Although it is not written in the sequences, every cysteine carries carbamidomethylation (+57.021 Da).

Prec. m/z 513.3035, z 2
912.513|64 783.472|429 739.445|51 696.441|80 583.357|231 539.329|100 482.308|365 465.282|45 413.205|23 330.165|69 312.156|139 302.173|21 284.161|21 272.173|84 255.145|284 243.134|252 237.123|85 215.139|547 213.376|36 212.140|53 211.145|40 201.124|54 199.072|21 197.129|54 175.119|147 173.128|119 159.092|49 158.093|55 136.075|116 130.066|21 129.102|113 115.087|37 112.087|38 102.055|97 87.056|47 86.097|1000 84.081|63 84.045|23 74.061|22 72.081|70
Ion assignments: 175.12 y1 +R, 272.17 y2 +P, 482.31 y4 +PL, 583.36 y5 +T, 696.44 y6 +I, 783.47 y7 +S, 912.51 y8 +E, 243.13 b2 +LE, 330.17 b3 +S, 158.09 y1-17, 255.15 y2-17, 465.28 y4-17, 312.16 b3-18, 215.14 a2, 302.17 a3, 173.13 internal SI-28, 201.12 internal SI, 211.15 internal PL, 74.06 T immonium, 84.05 E-18 immonium, 86.10 L/I immonium, 102.06 E immonium, 112.09 R-17 immonium
Putative peptide: LESITPLPR (high)
Theoretical neutral mass: 1024.5917 Da | Precursor mass error: +0.7 ppm | Matched intensity: 81% | Bonds covered: 7 of 8 | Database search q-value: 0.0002 | Neutral mass: 1024.592 Da | Residues whose order the peaks leave open: P6-L7

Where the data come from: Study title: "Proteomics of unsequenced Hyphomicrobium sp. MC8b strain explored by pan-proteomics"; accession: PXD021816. The biological material was derived from Hyphomicrobium sp. MC8b. Experimental condition: strain: MC8b; material: cells; medium: mineral minimal medium; time: exponential phase; genome: PRJEB40967. The enzyme used for digestion was trypsin. For these measurements the instrument was Q Exactive HF.